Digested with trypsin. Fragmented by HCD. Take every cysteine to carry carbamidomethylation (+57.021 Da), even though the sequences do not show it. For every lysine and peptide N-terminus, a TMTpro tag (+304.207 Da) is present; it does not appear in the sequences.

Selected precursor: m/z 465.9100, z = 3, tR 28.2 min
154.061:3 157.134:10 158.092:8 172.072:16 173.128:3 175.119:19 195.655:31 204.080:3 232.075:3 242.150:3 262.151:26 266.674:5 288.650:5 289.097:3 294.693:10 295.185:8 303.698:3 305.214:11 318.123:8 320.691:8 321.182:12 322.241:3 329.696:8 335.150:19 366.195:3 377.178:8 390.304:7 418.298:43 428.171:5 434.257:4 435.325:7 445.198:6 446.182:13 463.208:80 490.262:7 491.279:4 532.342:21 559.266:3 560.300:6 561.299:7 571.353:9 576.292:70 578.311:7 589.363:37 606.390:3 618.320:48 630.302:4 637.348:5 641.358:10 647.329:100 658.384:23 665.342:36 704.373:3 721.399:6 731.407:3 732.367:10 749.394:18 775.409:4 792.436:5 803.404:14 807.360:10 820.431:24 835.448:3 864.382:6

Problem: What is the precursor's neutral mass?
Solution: 1394.708 Da, the result of (m/z minus 1.00728) times 3.

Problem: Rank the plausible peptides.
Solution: INGCAIQCR (99%)

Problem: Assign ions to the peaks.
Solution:
* 158.092 = y1-17
* 172.072 = internal-NG
* 175.119 = y1
* 204.080 = internal-CA-28
* 232.075 = internal-CA
* 242.150 = internal-IQ
* 288.650 = y4^2
* 289.097 = internal-QC
* 305.214 = intact tag
* 318.123 = y2-17
* 335.150 = y2
* 390.304 = a1
* 418.298 = b1
* 445.198 = y3-18
* 446.182 = y3-17
* 463.208 = y3
* 532.342 = b2
* 559.266 = y4-17
* 571.353 = b3-18
* 576.292 = y4
* 589.363 = b3
* 630.302 = y5-17
* 647.329 = y5
* 721.399 = a4
* 732.367 = b4-17
* 749.394 = b4
* 792.436 = a5
* 803.404 = b5-17
* 807.360 = y6
* 820.431 = b5
* 864.382 = y7

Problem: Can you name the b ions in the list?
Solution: b1, b2, b3, b4 and b5.

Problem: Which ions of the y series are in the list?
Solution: y1, y2, y3, y4, y5, y6 and y7.